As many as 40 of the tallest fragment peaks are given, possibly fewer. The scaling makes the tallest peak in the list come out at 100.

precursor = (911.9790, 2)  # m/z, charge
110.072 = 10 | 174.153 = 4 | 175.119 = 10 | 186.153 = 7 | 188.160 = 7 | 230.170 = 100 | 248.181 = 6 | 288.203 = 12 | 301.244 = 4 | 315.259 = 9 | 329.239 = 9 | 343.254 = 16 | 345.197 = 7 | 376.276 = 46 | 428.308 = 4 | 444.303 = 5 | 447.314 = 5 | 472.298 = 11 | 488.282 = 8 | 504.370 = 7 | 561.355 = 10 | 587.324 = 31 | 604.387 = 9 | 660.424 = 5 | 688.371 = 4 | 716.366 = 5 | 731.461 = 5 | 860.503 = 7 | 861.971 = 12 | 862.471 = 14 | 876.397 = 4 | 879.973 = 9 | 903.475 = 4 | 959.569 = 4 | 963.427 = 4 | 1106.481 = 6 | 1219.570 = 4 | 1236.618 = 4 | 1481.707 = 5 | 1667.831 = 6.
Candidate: (+229.16)-LEDEC(+57.02)TELK(+100.02)K(+229.16)
Reliability: 0.90
Modified residues: a TMT 6/10/11-plex tag on the N-terminus, carbamidomethylation on C5, succinylation on K9 and a TMT 6/10/11-plex tag on K10; Calculated monoisotopic mass: 1821.9436 Da; Precursor mass error: -0.1 ppm; Source protein: Myosin-7B (Myh7b, A2AQP0); Position in protein: 950-959
Peak labels:
* 376.276 = y1
* 604.387 = y2
* 343.254 = b1
* 472.298 = b2
* 587.324 = b3
* 716.366 = b4
* 876.397 = b5
* 1106.481 = b7
* 1219.570 = b8
* 315.259 = a1
* 444.303 = a2
* 688.371 = a4
* 230.170 = whole tag

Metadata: The specimen is from Mus musculus. Sample conditions: strain: C57BL/6 background; material: tibialis anterior muscle; health: mixed: healthy and Duchenne muscular dystrophy models; time: 80 weeks of age; multiplexed genotypes: wild type, mdx, mdx52 (3 mice each); fraction: IEF fraction 19. Digest: trypsin. Recorded with HCD fragmentation (instrument: Q Exactive).